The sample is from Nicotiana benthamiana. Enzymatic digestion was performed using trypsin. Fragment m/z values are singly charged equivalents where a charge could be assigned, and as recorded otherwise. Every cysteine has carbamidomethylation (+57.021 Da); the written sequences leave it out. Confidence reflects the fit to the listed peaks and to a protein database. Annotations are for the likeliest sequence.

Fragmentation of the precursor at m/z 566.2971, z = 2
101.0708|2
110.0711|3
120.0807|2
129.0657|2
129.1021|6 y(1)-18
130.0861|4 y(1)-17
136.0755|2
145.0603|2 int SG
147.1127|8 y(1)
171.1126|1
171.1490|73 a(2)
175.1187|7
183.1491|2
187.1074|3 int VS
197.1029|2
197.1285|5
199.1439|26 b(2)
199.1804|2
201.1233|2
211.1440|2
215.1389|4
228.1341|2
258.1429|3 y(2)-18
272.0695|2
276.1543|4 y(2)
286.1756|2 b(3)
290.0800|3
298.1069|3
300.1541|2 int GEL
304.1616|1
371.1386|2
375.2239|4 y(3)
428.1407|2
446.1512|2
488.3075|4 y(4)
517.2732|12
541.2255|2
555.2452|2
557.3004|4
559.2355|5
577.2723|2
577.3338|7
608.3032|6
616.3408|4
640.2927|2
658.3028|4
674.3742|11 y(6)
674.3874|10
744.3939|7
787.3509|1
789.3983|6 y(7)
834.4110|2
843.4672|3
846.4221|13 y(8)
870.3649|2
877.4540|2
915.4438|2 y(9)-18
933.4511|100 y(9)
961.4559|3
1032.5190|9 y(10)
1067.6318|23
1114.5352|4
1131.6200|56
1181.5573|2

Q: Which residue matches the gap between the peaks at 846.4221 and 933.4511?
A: With a residue mass of 87.0320, serine (S) matches the gap of 87.0290.

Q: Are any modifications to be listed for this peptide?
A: No modifications to list.

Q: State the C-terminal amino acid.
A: Lysine, i.e. K.

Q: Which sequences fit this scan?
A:
1) VVSGDGELVEK - very high, 99%

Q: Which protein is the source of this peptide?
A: Uncharacterized protein LOC104220881 (LOC104220881, A0A1U7W7B7, Nicotiana sylvestris), residues 280 to 290; number of other genes with the same peptide: 2.